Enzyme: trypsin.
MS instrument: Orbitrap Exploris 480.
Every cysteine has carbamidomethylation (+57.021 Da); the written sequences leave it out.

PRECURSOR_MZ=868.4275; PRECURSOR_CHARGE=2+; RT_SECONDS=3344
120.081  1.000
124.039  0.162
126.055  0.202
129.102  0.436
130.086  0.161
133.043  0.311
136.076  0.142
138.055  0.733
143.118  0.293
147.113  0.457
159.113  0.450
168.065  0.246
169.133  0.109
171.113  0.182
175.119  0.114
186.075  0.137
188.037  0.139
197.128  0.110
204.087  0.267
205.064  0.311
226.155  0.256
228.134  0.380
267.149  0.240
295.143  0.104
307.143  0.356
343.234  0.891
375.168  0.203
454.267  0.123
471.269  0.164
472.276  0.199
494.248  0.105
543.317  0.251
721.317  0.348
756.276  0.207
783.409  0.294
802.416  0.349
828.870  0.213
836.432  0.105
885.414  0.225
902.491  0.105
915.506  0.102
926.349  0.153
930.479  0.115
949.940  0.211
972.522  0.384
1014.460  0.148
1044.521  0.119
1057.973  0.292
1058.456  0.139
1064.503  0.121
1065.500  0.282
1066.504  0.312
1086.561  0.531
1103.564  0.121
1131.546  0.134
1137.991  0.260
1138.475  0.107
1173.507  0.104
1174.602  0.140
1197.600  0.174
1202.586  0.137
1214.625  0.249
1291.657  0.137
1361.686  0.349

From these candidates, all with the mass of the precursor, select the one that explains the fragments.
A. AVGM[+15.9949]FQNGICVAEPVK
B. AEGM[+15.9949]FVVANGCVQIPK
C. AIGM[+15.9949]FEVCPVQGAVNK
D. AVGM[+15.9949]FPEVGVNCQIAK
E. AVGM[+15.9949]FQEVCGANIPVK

The answer is A, AVGM[+15.9949]FQNGICVAEPVK.

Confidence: almost certain
Ion assignments:
  147.11 y1 +K
  343.23 y3 +PV
  472.28 y4 +E
  543.32 y5 +A
  802.42 y7 +CV
  972.52 y9 +GI
  1086.56 y10 +N
  1214.63 y11 +Q
  1361.69 y12 +F
  171.11 b2 +AV
  228.13 b3 +G
  375.17 b4 +M[+15.9949]
  129.10 y1-H2O
  130.09 y1-NH3
  454.27 y4-H2O
  1197.60 y11-NH3
  143.12 a2
  836.43 precursor-CH4SO^2
  120.08 immonium F
  133.04 immonium C(cam)